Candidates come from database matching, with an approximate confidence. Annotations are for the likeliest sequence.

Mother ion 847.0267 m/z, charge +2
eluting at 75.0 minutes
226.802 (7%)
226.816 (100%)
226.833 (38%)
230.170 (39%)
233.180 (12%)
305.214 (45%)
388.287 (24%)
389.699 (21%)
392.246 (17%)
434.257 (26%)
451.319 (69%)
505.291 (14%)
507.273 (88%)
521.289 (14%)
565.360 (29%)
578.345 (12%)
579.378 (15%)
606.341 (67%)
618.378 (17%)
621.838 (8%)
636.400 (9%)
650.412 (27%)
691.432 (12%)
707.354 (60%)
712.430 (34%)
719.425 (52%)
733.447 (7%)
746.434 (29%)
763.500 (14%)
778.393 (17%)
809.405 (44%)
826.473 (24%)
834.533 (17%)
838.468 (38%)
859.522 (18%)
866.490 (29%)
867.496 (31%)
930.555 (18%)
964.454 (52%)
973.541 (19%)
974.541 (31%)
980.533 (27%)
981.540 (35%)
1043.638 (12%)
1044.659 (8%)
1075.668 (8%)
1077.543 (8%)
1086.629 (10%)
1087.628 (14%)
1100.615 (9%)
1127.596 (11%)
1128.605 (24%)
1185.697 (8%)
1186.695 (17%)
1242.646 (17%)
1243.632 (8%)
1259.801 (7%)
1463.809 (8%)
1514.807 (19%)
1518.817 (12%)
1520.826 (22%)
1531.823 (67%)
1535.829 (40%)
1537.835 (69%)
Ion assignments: {"451.32": "y1", "305.21": "tag ion", "746.43": "b4", "650.41": "y3", "434.26": "b1", "930.56": "b6", "859.52": "b5", "618.38": "b3", "834.53": "y5", "579.38": "y2", "763.50": "y4", "505.29": "b2", "1043.64": "b7", "1075.67": "y7", "1259.80": "y9"}
Top candidate: [TMTpro]-EALQLALAQK[TMTpro]
How sure: near certain
Lower-ranked matches: none
Modified residues: a TMTpro tag on the N-terminus and a TMTpro tag on K10
Chemical formula: C64[13C]14H135N15[15N]4O21
Monoisotopic mass: 1692.0431 Da
Precursor error: -2.5 ppm
Share of listed intensity explained: 20%
From protein: Haem-binding uptake Tiki superfamily ChaN domain-containing protein (Bd2106, Q6MLA7)
Location: 471-480
Stretches of unproven order: none
Further peaks fit a co-eluting peptide: [TMTpro]-SDVLFNFNK[TMTpro] [z=2] - b2 507.27, y2 565.36, b3 606.34, y3 712.43, b4 719.43, y4 826.47, b5 866.49, y5 973.54, b6 980.53, y6 1086.63, b7 1127.60, y7 1185.70

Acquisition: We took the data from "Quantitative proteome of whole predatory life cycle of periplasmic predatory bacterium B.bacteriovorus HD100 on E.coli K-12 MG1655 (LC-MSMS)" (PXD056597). Species: Bdellovibrio bacteriovorus HD100. The sample: strain: HD100 and K-12 MG1655; material: cell pellet; genotype: wild type; medium: Ca/HEPES buffer. The peptides come from proteins digested with trypsin. The instrument in this experiment was Orbitrap Fusion Lumos.